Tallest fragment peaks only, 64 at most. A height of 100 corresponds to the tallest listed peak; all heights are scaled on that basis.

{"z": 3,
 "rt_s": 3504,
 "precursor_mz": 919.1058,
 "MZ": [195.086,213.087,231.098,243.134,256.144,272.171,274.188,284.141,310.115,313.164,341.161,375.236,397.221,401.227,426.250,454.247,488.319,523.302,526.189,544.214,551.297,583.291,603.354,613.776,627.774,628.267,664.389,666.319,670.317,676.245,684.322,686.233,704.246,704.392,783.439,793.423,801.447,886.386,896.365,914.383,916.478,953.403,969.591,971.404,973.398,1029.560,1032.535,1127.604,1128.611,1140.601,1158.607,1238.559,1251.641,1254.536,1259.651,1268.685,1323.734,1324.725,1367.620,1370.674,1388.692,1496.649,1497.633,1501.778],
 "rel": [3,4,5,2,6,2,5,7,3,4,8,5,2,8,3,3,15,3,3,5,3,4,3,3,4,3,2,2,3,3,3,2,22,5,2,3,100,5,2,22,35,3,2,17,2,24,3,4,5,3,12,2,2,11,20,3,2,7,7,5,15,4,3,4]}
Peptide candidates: {"GHDSFC(cam)PIGPWIETELDPTDLSIR": "very high, 99%"}
Mods: carbamidomethylation on C6
Precursor error: -0.1 ppm
Share of listed intensity explained: 82%
Cleavages seen: 16 of 23
Protein match: 2-hydroxyhepta-2,4-diene-1,7-dioate isomerase (FRAAL5836, Q0RDK1)
Residues: 163-186
Fragment ions:
375.236 y3 +SIR
488.319 y4 +L
704.392 y6 +TD
801.447 y7 +P
401.227 y7^2
916.478 y8 +D
1029.560 y9 +L
1158.607 y10 +E
1259.651 y11 +T
1388.692 y12 +E
1501.778 y13 +I
195.086 b2 +GH
310.115 b3 +D
544.214 b5 +SF
704.246 b6 +C(cam)
914.383 b8 +PI
971.404 b9 +G
1254.536 b11 +PW
627.774 b11^2
1367.620 b12 +I
783.439 y7-H2O
1140.601 y10-H2O
1370.674 y12-H2O
686.233 b6-H2O
896.365 b8-H2O
953.403 b9-H2O
886.386 a8
213.087 int DP
231.098 int ET
243.134 int IE
256.144 int PW-CO
284.141 int PW
341.161 int GPW
397.221 int PWI
454.247 int IGPW
551.297 int PIGPW

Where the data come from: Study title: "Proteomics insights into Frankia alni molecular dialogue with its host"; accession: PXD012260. The sample material stems from Frankia alni ACN14a. Sample conditions: strain: ACN14a. The enzyme used for digestion was trypsin. The instrument in this experiment was Q Exactive.